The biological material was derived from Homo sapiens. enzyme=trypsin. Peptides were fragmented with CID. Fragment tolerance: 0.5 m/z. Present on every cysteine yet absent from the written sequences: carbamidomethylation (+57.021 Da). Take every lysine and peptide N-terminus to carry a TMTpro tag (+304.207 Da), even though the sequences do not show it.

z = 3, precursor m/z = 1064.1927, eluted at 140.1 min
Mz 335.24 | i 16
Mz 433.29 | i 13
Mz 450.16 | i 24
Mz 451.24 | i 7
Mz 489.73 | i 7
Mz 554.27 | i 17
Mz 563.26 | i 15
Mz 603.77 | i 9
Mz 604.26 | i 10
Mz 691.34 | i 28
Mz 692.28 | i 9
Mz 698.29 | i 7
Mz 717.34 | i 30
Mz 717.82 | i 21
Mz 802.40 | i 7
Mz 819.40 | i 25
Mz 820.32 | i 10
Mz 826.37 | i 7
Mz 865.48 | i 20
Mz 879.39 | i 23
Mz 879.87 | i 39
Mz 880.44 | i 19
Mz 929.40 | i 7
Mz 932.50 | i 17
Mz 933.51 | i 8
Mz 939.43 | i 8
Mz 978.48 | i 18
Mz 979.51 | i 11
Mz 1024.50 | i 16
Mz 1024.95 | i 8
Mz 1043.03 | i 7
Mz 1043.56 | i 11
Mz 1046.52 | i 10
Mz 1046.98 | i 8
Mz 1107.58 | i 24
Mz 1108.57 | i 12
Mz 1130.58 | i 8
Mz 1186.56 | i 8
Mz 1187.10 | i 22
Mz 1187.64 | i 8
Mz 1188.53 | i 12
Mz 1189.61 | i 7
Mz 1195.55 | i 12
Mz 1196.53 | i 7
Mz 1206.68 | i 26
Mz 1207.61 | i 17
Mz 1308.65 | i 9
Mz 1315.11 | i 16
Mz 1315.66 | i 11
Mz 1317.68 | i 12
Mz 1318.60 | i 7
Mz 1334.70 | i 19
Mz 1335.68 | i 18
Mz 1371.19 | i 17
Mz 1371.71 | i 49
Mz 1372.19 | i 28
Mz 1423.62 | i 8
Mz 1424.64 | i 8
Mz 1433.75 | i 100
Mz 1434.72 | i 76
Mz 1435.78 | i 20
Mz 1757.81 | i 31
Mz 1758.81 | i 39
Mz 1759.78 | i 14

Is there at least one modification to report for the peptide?
Yes, the following: oxidation on M2.

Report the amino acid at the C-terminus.
R = arginine.

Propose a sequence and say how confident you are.
* GM[Oxidation]ENLLEVQVPEDVEQQLQQLDCR	0.99

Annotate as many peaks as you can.
335.24 -> y2+; 433.29 -> b5++ or y3-NH3+; 450.16 -> y3+; 451.24 -> y3+ 13C; 489.73 -> b6++; 563.26 -> y4+; 691.34 -> y5+; 692.28 -> y5+ 13C; 802.40 -> y6-NH3+; 819.40 -> y6+; 820.32 -> y6+ 13C; 865.48 -> b5+; 879.87 -> y14++; 932.50 -> y7+; 933.51 -> y7+ 13C; 978.48 -> b6+; 979.51 -> b6+ 13C; 1043.56 -> y8-NH3+; 1107.58 -> b7+; 1108.57 -> b7+ 13C; 1187.10 -> b18++; 1188.53 -> y9+; 1206.68 -> b8+; 1207.61 -> b8+ 13C; 1315.11 -> b20++; 1317.68 -> y10+; 1318.60 -> y10+ 13C; 1334.70 -> b9+; 1335.68 -> b9+ 13C; 1371.19 -> b21++; 1433.75 -> b10+; 1434.72 -> b10+ 13C; 1757.81 -> y14+; 1758.81 -> y14+ 13C

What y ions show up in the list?
y2, y3, y4, y5, y6, y7, y9, y10 and y14.

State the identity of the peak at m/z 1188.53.
mz=1188.53; ion=y9+; description=the last 9 residues (QQLQQLDCR), charge 1+